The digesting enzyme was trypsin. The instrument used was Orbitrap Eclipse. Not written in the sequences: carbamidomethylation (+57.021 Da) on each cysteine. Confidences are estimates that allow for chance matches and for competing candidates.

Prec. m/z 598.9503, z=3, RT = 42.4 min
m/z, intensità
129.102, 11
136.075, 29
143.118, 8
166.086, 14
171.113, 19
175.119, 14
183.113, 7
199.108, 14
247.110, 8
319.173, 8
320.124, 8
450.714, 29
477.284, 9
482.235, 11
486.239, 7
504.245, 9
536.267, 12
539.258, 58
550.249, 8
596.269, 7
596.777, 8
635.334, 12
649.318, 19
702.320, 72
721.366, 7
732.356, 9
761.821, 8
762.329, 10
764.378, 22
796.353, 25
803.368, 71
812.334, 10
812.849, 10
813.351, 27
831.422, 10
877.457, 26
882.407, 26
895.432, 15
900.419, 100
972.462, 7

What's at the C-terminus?
Arginine, written R.

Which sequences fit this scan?
VM(ox)KEYEVPTYGYGSR
Confidence: 0.99

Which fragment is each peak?
136.075 imm. Y; 171.113 int PT-CO; 175.119 y1; 183.113 b2-CH4SO; 199.108 int PT; 247.110 b2; 319.173 y3; 450.714 y8++; 482.235 y4; 486.239 b4-H2O; 504.245 b4; 539.258 y5; 550.249 int KEYE; 702.320 y6; 732.356 b6-CH4SO; 796.353 b6; 803.368 y7; 831.422 b7-CH4SO; 882.407 y8-H2O; 900.419 y8